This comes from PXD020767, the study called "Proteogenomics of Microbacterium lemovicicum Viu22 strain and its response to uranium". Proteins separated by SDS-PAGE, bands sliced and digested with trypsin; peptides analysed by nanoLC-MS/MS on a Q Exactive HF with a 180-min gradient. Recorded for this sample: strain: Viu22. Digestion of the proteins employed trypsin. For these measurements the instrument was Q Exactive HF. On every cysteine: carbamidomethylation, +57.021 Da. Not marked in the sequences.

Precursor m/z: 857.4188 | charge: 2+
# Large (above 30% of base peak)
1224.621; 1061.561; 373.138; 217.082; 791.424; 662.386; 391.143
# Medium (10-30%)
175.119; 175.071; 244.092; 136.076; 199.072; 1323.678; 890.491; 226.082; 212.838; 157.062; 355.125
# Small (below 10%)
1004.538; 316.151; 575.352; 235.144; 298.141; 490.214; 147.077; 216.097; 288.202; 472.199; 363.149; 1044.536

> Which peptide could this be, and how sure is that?
SSSEVYGNVESSSLLR (firm)

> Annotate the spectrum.
1224.621 → y11
1061.561 → y10
373.138 → b4-18
217.082 → SE internal
791.424 → y7
662.386 → y6
391.143 → b4
175.119 → y1
175.071 → b2
244.092 → b3-18
136.076 → imm. Y
199.072 → SE-18 internal
1323.678 → y12
890.491 → y8
157.062 → b2-18
1004.538 → y9
316.151 → SEV internal
575.352 → y5
298.141 → SEV-18 internal
490.214 → b5
147.077 → a2
288.202 → y2
472.199 → b5-18
363.149 → a4
1044.536 → y10-17

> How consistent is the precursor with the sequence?
The calculated m/z comes out at 857.4181, for an error of +0.8 ppm.

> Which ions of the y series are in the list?
y1, y2, y5, y6, y7, y8, y9, y10, y11 and y12.

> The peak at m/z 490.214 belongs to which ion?
The peak at m/z 490.214 is the ion b5, which here means the first 5 residues (SSSEV), charge 1+.